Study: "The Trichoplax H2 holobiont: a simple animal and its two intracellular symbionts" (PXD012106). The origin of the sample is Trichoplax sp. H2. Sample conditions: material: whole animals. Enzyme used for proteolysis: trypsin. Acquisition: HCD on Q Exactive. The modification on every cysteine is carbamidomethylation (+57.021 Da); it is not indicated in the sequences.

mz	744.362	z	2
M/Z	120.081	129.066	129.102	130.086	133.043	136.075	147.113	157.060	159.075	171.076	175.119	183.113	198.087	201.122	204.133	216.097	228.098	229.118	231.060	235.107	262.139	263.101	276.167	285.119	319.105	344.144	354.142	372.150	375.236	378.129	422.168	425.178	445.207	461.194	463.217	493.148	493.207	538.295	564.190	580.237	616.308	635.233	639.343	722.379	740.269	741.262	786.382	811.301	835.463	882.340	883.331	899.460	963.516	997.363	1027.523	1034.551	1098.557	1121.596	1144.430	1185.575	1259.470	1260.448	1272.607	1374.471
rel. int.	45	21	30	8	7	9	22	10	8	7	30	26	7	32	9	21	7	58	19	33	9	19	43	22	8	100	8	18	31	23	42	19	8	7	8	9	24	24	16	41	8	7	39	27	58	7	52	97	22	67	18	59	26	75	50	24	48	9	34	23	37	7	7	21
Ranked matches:
1. AGSSSAQLM(+15.99)TYVTR: 99%
Chemical formula: C61H102N18O23S | Matched intensity: 33% | From protein: Apoptosis inhibitor 5 (TRIADDRAFT_62351, B3SDJ2) | Position in protein: 228-241 | Neutral mass: 1486.709 Da | Stretches of unproven order: A1-G2
Fragment ions: 129.066 b2, 136.075 immonium Y, 175.119 y1, 198.087 b3-18, 216.097 b3, 276.167 y2, 285.119 b4-18, 372.150 b5-18, 375.236 y3, 461.194 b6, 538.295 y4, 639.343 y5, 722.379 y6-64, 786.382 y6, 835.463 y7-64, 899.460 y7, 1027.523 y8, 1098.557 y9, 1121.596 y10-64, 1185.575 y10, 1272.607 y11
Looks chimeric with: IDDFDAACSACDK/2 at m/z 744.29, with 147.113 y1, 229.118 b2, 262.139 y2, 344.144 b3, 422.168 y3, 493.207 y4, 580.237 y5, 740.269 y6, 811.301 y7, 882.340 y8, 997.363 y9, 1144.430 y10, 1259.470 y11